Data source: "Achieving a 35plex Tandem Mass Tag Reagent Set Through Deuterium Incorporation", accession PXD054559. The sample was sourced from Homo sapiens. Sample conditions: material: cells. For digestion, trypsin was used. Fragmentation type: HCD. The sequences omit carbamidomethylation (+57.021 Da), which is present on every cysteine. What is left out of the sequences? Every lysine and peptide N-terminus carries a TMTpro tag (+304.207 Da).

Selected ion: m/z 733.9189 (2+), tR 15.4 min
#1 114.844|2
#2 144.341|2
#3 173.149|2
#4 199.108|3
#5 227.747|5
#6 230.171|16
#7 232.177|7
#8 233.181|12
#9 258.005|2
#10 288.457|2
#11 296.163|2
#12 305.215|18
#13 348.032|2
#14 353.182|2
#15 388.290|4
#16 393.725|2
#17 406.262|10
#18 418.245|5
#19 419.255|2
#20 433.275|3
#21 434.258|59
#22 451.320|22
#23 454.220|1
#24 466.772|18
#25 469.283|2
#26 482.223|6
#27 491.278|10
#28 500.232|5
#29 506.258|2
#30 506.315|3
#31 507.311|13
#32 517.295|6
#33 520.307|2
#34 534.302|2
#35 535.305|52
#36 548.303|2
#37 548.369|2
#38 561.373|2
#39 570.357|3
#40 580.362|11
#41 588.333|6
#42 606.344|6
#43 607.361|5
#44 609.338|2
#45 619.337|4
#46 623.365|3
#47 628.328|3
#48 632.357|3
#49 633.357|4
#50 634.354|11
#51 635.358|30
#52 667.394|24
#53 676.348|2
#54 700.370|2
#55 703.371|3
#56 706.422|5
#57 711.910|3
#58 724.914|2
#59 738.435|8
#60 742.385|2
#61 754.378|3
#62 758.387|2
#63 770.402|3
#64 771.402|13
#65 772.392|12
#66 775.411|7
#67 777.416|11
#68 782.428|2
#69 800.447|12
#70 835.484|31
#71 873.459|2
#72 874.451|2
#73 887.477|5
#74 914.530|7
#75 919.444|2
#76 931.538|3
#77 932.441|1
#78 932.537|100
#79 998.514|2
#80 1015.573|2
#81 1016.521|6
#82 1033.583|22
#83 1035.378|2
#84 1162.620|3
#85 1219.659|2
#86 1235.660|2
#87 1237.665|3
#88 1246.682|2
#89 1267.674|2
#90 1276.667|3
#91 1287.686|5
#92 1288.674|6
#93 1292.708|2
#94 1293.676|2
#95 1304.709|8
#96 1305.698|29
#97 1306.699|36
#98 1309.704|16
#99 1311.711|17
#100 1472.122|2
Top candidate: ETPPASEK
Posterior probability: 99%
Mods: only the fixed ones; Elemental formula: C52[13C]14H109N11[15N]4O21; Calculated mass: 1465.8274 Da; Mass error: -2.8 ppm; Intensity explained: 54%; Bonds covered: 7 of 7; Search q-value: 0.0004
Ions assigned:
y1: 451.320
y2: 580.362
y3: 667.394
y4: 738.435
y5: 835.484
y5++: 418.245
y6: 932.537
y6++: 466.772
y7: 1033.583
y7++: 517.295
b1: 434.258
b2: 535.305
b3: 632.357
b5: 800.447
b6: 887.477
b7: 1016.521
y6-H2O: 914.530
y7-H2O: 1015.573
b7-H2O: 998.514
a1: 406.262
a2: 507.311
precursor-H2O++: 724.914
int TP: 199.108
int TPP: 296.163
int PPAS: 353.182
int PPASE: 482.223
whole tag: 305.215